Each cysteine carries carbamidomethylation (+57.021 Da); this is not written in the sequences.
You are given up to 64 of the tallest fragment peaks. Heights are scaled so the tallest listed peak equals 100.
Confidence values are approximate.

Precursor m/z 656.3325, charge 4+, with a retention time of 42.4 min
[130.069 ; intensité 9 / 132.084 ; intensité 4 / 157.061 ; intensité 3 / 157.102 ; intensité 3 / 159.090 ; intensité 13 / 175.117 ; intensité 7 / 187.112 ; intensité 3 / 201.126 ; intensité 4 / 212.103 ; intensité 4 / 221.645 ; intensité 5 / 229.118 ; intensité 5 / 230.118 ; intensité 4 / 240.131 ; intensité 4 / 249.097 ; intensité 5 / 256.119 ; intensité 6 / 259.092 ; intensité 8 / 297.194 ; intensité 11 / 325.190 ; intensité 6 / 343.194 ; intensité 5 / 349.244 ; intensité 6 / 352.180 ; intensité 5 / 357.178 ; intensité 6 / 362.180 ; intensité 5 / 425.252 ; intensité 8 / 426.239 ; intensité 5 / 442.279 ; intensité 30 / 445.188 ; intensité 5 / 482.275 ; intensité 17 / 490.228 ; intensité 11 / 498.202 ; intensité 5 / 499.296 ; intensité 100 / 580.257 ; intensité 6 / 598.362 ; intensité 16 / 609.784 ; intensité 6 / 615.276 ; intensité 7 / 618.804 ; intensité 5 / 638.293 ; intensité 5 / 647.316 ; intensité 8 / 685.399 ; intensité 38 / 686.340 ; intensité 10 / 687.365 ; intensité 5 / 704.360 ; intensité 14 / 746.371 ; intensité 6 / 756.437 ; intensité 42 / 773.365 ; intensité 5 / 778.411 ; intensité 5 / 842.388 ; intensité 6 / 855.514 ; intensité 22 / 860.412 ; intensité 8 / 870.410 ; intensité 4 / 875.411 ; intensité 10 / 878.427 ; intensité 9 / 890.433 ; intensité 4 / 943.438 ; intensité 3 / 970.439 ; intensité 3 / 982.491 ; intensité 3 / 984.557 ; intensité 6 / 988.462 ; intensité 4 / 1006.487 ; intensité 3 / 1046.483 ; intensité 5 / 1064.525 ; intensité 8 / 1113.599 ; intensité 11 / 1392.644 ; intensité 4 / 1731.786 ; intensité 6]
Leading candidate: AGTIM[+15.9949]TLSSWATSSVEEVASVGPGIR
Estimated confidence: almost certain
PTMs: oxidation on M5 | Calculated mass: 2621.3007 Da | Error: +0.1 ppm | Explained intensity: 67% | Backbone bonds with an ion: 15 of 25 | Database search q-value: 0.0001
Peak assignments:
imm W	159.090
y1	175.117
b3-18	212.103
y4^2	221.645
internal-VE	229.118
b3	230.118
internal-EE	259.092
b4-18	325.190
b4	343.194
y4-17	425.252
y4	442.279
y5-17	482.275
b5	490.228
y5	499.296
y6	598.362
y7	685.399
b7	704.360
y8	756.437
y9	855.514
b9-18	860.412
b9	878.427
y10	984.557
b10-18	1046.483
b10	1064.525
y11	1113.599
b14-18	1392.644

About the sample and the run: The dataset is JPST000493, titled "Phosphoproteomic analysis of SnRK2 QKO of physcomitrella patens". The sample: organism: Physcomitrella patens. The peptides come from proteins digested with trypsin. Measurements were performed with TripleTOF 5600 as the instrument.